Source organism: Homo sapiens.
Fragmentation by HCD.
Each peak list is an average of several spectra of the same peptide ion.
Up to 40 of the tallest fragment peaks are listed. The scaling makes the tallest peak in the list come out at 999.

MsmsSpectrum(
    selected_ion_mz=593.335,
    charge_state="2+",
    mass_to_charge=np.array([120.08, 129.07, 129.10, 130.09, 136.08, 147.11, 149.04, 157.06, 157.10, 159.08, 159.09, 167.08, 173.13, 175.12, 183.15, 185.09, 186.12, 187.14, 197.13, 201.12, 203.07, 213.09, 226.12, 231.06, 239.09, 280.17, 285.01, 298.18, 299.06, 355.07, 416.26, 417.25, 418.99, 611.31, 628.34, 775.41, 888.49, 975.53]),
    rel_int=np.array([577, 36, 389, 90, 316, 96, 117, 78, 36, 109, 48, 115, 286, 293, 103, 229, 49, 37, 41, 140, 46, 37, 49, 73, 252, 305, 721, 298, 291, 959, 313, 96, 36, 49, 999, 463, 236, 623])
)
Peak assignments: 120.08 is Imm-F, 157.10 is int(PS-CO), 167.08 is int(PS-H2O), 173.13 is int(SL-CO), 175.12 is y1, 183.15 is a2, 185.09 is int(PS), 201.12 is int(SL), 213.09 is int(PD), 280.17 is b3-H2O, 298.18 is b3, 416.26 is y3, 611.31 is y5-NH3, 628.34 is y5, 775.41 is y6, 888.49 is y7, 975.53 is y8
Best match: LPSLFPDQLR (prob. 0.99)
Modified residues: none | Formula: C55H88N14O15 | Cleavages seen: 6 of 9 | Protein: Cytosolic phospholipase A2 epsilon (PLA2G4E, Q3MJ16) | Position in protein: 448-457 | Order taken from the database: L1-P2, P6-D7, Q8-L9